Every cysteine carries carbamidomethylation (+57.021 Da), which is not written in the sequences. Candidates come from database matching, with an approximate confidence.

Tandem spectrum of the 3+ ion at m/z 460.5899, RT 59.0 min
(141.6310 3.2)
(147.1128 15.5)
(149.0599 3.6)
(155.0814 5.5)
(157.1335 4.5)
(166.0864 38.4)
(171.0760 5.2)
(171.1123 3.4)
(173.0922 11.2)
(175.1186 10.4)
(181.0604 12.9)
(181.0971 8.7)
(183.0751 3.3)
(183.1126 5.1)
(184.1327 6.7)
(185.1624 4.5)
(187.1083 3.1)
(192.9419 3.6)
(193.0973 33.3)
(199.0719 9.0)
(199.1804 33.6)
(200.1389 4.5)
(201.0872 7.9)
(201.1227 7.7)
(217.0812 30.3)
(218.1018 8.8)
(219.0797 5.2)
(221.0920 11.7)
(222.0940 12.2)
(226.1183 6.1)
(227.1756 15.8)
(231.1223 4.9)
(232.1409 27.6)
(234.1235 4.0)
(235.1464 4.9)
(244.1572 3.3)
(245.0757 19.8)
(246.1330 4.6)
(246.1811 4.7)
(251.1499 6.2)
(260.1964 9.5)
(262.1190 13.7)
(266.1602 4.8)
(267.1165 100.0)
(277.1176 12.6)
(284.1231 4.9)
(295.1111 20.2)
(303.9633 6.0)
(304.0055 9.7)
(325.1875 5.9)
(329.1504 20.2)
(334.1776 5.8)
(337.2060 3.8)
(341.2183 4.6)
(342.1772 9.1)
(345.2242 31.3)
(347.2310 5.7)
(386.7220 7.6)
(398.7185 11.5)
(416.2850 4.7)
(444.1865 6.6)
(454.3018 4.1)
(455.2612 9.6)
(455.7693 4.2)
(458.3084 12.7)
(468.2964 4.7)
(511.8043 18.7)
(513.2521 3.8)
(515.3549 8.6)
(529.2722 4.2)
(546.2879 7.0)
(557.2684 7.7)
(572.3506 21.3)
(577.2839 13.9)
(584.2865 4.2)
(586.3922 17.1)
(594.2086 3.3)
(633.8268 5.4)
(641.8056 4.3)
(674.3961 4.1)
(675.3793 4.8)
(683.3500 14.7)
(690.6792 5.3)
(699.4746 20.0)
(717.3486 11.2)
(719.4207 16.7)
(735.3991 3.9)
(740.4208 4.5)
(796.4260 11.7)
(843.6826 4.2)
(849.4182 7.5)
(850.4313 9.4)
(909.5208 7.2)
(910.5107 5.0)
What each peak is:
y(1) +K 147.11
y(5) 546.29
y(6) +H 683.35
y(6) 2+ 342.18
y(7) +L 796.43
y(7) 2+ 398.72
y(8) +L 909.52
y(8) 2+ 455.26
y(9) 2+ +L 511.80
b(2) +DE 245.08
a(2) 217.08
Best candidate: DEILLLHQAAEK (confident, 99%)
PTMs: none
Formula: C61H102N16O20
Monoisotopic mass: 1378.7456 Da
Error: +1.6 ppm
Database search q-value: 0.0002
Order not fixed by the main ion series: D1-E2, Q8-E11
Another precursor seems to contribute: GYLAVAVVK (2+, m/z 460.28): b(2) 221.09, y(2) 246.18, b(3) 334.18, y(4) 416.29, y(5) 515.35, y(6) 586.39, y(7) 699.47

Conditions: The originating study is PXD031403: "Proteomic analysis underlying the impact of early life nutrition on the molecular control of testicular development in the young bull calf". The sample was sourced from Bos taurus. Sample conditions: material: testes parenchyma. The digestion used trypsin. Fragmentation by HCD; spectra measured on Q Exactive.